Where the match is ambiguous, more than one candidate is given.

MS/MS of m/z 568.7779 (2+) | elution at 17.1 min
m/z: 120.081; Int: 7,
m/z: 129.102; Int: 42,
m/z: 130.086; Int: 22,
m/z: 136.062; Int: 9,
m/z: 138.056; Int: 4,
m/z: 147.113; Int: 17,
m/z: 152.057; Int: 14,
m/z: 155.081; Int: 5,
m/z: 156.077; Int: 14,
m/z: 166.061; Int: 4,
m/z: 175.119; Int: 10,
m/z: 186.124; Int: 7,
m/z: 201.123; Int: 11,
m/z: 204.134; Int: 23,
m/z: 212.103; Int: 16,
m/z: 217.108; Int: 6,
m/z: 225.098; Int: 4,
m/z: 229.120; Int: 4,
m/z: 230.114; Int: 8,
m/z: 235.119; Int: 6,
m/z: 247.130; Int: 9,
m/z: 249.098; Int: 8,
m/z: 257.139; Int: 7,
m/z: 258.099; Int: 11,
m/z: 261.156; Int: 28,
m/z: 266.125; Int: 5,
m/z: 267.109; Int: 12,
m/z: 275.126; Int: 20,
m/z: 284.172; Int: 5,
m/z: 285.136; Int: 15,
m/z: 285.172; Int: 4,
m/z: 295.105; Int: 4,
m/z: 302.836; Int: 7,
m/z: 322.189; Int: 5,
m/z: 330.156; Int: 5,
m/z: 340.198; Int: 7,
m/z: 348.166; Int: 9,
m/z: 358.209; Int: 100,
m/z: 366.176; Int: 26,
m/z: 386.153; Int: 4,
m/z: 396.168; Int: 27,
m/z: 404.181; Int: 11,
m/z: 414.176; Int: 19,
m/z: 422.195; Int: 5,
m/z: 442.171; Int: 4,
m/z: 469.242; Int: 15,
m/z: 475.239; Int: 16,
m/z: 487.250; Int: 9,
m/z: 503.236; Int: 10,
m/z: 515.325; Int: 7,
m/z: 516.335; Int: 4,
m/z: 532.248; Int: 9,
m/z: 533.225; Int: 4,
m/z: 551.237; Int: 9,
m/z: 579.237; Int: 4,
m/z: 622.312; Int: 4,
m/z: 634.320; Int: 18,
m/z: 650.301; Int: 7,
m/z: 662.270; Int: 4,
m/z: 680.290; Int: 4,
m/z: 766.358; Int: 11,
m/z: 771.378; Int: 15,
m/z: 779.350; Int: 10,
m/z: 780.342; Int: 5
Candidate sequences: {"VEHHFEPGGK": 0.99}
Modified residues: none; Calculated mass: 1135.5411 Da; Error: +0.2 ppm; Share of listed intensity explained: 74%; Protein's organism: Proteus mirabilis; Neutral mass: 1135.541 Da; Residues the ladder does not order: V1-E2
Fragment annotation:
m/z: 120.081; Int: 7 [imm. F],
m/z: 129.102; Int: 42 [y1-H2O],
m/z: 130.086; Int: 22 [y1-NH3],
m/z: 136.062; Int: 9 [?],
m/z: 138.056; Int: 4 [?],
m/z: 147.113; Int: 17 [y1],
m/z: 152.057; Int: 14 [?],
m/z: 155.081; Int: 5 [internal-PG],
m/z: 156.077; Int: 14 [?],
m/z: 166.061; Int: 4 [?],
m/z: 175.119; Int: 10 [?],
m/z: 186.124; Int: 7 [y2-H2O],
m/z: 201.123; Int: 11 [a2],
m/z: 204.134; Int: 23 [y2],
m/z: 212.103; Int: 16 [internal-PGG],
m/z: 217.108; Int: 6 [?],
m/z: 225.098; Int: 4 [?],
m/z: 229.120; Int: 4 [b2],
m/z: 230.114; Int: 8 [?],
m/z: 235.119; Int: 6 [?],
m/z: 247.130; Int: 9 [internal-HH-CO],
m/z: 249.098; Int: 8 [internal-EH-H2O],
m/z: 257.139; Int: 7 [internal-HF-CO],
m/z: 258.099; Int: 11 [?],
m/z: 261.156; Int: 28 [y3],
m/z: 266.125; Int: 5 [?],
m/z: 267.109; Int: 12 [internal-EH],
m/z: 275.126; Int: 20 [internal-HH],
m/z: 284.172; Int: 5 [?],
m/z: 285.136; Int: 15 [internal-HF],
m/z: 285.172; Int: 4 [?],
m/z: 295.105; Int: 4 [?],
m/z: 302.836; Int: 7 [?],
m/z: 322.189; Int: 5 [?],
m/z: 330.156; Int: 5 [?],
m/z: 340.198; Int: 7 [y4-H2O],
m/z: 348.166; Int: 9 [b3-H2O],
m/z: 358.209; Int: 100 [y4],
m/z: 366.176; Int: 26 [b3],
m/z: 386.153; Int: 4 [?],
m/z: 396.168; Int: 27 [internal-HFE-H2O],
m/z: 404.181; Int: 11 [?],
m/z: 414.176; Int: 19 [internal-HFE],
m/z: 422.195; Int: 5 [internal-HHF],
m/z: 442.171; Int: 4 [?],
m/z: 469.242; Int: 15 [y5-H2O],
m/z: 475.239; Int: 16 [a4],
m/z: 487.250; Int: 9 [y5],
m/z: 503.236; Int: 10 [b4],
m/z: 515.325; Int: 7 [?],
m/z: 516.335; Int: 4 [?],
m/z: 532.248; Int: 9 [?],
m/z: 533.225; Int: 4 [?],
m/z: 551.237; Int: 9 [internal-EHHF],
m/z: 579.237; Int: 4 [?],
m/z: 622.312; Int: 4 [a5],
m/z: 634.320; Int: 18 [y6],
m/z: 650.301; Int: 7 [b5],
m/z: 662.270; Int: 4 [?],
m/z: 680.290; Int: 4 [?],
m/z: 766.358; Int: 11 [?],
m/z: 771.378; Int: 15 [y7],
m/z: 779.350; Int: 10 [b6],
m/z: 780.342; Int: 5 [?]

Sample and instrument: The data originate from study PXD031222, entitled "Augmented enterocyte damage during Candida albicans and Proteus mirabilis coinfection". Organisms in this study: Candida albicans and Proteus mirabilis HI4320. Experimental condition: strain: HI4320; medium: KBM cell culture medium; treatment: none (unconditioned medium); time: 5 h. Protease used: trypsin. Analysis was carried out on Q Exactive HF.